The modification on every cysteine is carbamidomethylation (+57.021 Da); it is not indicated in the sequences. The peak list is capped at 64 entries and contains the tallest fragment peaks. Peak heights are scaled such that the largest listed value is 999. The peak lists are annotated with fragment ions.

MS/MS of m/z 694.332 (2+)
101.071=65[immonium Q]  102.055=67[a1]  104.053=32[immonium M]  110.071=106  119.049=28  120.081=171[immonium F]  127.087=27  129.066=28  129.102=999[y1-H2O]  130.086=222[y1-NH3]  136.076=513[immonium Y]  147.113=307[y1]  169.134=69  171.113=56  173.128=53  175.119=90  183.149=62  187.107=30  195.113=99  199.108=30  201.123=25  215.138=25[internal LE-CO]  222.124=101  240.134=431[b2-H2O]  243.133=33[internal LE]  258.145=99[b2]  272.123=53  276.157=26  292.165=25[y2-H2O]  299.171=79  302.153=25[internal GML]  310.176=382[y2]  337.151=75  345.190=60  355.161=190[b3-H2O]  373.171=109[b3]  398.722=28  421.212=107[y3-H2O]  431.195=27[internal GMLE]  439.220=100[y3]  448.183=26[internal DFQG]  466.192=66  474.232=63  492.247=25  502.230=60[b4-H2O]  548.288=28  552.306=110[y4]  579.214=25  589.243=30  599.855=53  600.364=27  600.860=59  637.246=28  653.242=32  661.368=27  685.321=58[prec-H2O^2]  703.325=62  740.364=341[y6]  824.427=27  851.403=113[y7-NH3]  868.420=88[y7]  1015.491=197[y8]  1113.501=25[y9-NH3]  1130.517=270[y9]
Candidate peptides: {"EKDFQGMLEYK": 0.99}
Mods: none | Matched intensity: 76% | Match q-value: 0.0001 | Observed mass: 1386.649 Da | Stretches of unproven order: E1-K2, G6-M7

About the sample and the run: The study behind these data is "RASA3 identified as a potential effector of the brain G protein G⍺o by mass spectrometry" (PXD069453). Source species: Mus musculus. Recorded for this sample: material: whole brain lysate immunoprecipitate; treatment: anti-Gαo IP, GDP; dose: 100 µM nucleotide; extract: gel plug in-gel tryptic digest. The digest was prepared with trypsin. Data were collected on Q Exactive Plus.